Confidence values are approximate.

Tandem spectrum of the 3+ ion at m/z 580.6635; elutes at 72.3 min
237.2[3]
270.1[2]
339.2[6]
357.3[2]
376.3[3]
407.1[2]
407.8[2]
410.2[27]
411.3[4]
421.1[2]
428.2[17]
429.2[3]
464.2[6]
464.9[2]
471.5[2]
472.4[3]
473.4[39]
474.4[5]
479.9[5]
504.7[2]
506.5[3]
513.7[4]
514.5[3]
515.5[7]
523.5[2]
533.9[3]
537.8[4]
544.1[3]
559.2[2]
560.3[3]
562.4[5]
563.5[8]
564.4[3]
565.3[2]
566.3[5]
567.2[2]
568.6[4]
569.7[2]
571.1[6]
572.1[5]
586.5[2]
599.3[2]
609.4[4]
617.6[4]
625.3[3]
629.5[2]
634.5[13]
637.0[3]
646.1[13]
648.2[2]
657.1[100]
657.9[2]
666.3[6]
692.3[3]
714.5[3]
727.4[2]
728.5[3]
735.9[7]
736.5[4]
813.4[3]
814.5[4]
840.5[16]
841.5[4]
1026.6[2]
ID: (+42.01)-VQSAPSTEAIQLPK(+229.16) - very high, 99%
Molecular formula: C74[13C]4H131N18[15N]O25; Precursor error: +1.1 ppm; Intensity explained: 54%; Precursor neutral mass: 1738.969 Da
Assignments: 376.3 y1, 473.4 y2, 586.5 y3, 714.5 y4, 657.1 y10++, 735.9 y12++, 270.1 b2, 428.2 b4, 634.5 b12++, 339.2 b3-H2O, 410.2 b4-H2O, 429.2 b4 isotope, 474.4 y2 isotope

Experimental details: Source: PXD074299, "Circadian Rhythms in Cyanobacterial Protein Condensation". The sample was taken from Synechococcus elongatus PCC 7942 = FACHB-805. Pellet and supernatant proteins chloroform-methanol extracted, trypsin digested, TMT labelled and fractionated; nano C18 Reprosil column, 180 min ACN gradient, Orbitrap Fusion Lumos DDA top20 HCD. Recorded for this sample: strain: PCC 7942; time: dawn; extract: soluble supernatant fraction. Digestion: trypsin. Recorded with CID fragmentation (instrument: Orbitrap Fusion Lumos). Fragment masses are of low resolution, good to about 0.5 m/z.